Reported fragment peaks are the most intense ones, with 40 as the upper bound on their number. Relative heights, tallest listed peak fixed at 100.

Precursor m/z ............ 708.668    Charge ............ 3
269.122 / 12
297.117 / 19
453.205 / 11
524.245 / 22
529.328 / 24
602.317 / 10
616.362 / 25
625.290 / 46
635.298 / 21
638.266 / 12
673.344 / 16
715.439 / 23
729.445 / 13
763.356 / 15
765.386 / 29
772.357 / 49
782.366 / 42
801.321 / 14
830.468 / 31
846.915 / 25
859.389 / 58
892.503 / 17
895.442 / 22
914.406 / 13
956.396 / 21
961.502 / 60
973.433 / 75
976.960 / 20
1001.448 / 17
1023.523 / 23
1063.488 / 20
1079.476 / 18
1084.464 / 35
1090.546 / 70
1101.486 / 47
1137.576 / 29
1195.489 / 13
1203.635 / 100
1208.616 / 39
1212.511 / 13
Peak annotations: 973.433 y8 | 859.389 y7 | 772.357 y6 | 1101.486 y9 | 625.290 y5 | 782.366 b6 | 1084.464 y9-NH3 | 524.245 y4 | 895.442 b7 | 956.396 y8-NH3 | 1212.511 y10-NH3 | 453.205 y3
Peptide candidates:
1) FIKDDYLQQNSFTAYDR [confident, 99%]
Formula: C96H138N24O31 | Calculated mass: 2122.9960 Da | Intensity explained: 38% | Cleavages seen: 9 of 16 | Measured neutral mass: 2122.982 Da | Order not fixed by the main ion series: F1-Y6, Y15-R17

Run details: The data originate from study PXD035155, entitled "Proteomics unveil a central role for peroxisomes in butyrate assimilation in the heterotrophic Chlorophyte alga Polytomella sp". The specimen is from Polytomella sp. SAG 198.80. Cleaved with trypsin. Instrument used: Q Exactive HF.